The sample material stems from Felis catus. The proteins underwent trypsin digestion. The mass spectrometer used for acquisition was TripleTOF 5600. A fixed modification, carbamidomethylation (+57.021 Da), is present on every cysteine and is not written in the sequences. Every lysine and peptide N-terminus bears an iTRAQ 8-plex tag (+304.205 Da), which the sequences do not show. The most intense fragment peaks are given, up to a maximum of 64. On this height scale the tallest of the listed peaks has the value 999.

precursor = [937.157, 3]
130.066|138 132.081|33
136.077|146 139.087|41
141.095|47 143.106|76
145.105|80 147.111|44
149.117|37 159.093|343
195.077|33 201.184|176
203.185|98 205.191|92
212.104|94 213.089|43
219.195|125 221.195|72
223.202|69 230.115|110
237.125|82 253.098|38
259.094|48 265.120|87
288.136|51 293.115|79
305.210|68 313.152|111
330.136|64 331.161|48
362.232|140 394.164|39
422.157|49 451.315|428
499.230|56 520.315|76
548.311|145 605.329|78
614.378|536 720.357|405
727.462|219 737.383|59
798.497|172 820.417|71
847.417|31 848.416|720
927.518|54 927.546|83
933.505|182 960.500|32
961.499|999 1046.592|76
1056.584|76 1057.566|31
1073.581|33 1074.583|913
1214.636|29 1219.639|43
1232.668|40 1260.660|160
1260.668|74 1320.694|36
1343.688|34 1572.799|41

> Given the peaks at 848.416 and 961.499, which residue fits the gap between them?
Observed 113.083, residue mass 113.084, matched to leucine or isoleucine (L/I).

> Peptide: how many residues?
Its length is 18 residues.

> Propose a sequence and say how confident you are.
* GWGDQLIWTQTYEEALYK (0.99)

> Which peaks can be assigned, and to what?
961.499 -> b6; 1074.583 -> b7; 848.416 -> b5; 614.378 -> y2; 451.315 -> y1; 720.357 -> b4; 159.093 -> immonium W; 727.462 -> y3; 933.505 -> a6; 798.497 -> y4; 136.077 -> immonium Y; 548.311 -> b2; 362.232 -> b1; 313.152 -> internal TQT-H2O; 230.115 -> internal TQ; 927.546 -> y5; 605.329 -> b3; 520.315 -> a2; 1046.592 -> a7; 1056.584 -> y6; 1260.668 -> b8; 820.417 -> a5; 305.210 -> tag ion; 422.157 -> internal YEE; 331.161 -> internal TQT; 1219.639 -> y7; 1572.799 -> b11-H2O; 1232.668 -> a8; 1320.694 -> y8; 1343.688 -> b9-H2O

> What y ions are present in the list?
y1, y2, y3, y4, y5, y6, y7 and y8.